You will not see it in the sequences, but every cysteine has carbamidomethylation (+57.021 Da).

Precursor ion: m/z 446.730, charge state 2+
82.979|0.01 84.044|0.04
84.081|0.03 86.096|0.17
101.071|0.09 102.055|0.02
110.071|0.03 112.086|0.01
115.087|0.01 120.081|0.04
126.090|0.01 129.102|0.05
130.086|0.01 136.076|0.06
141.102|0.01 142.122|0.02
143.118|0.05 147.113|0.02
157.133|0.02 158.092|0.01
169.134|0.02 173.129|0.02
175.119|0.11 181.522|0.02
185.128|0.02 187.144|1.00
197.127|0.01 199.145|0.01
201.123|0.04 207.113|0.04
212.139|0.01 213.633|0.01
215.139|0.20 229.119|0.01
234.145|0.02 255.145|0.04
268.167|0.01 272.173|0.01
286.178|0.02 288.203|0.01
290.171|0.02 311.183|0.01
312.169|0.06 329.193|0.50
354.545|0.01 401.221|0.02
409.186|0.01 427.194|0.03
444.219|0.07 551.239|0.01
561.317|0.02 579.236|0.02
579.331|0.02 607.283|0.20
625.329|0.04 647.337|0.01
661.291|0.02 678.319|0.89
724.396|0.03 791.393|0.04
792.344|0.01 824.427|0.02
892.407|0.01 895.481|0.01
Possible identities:
* TLAYDGPR	0.99
Chemical formula: C39H61N11O13
Calculated monoisotopic mass: 891.4450 Da
Bonds covered: 6 of 7
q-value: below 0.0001
Taxon: Toxoplasma gondii
Measured neutral mass: 891.445 Da
Order taken from the database: T1-L2
Marked peaks: 86.10 imm. L/I; 112.09 imm. R-NH3; 136.08 imm. Y; 157.13 internal LA-CO; 158.09 y1-NH3; 175.12 y1; 185.13 internal LA; 187.14 a2; 197.13 b2-H2O; 215.14 b2; 255.15 y2-NH3; 268.17 b3-H2O; 272.17 y2; 286.18 b3; 311.18 y3-H2O; 312.17 y3-NH3; 329.19 y3; 427.19 y4-NH3; 444.22 y4; 607.28 y5; 661.29 y6-NH3; 678.32 y6

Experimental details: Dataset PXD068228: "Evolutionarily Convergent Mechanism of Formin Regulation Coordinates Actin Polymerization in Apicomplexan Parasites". The sample is from Toxoplasma gondii ME49. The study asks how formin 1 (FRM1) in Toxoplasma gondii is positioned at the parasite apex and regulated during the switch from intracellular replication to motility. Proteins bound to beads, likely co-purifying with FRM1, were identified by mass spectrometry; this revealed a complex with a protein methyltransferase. Experimental condition: strain: ME49; extract: in-gel tryptic digest. For digestion, trypsin was used. Analysis was carried out on Orbitrap Eclipse.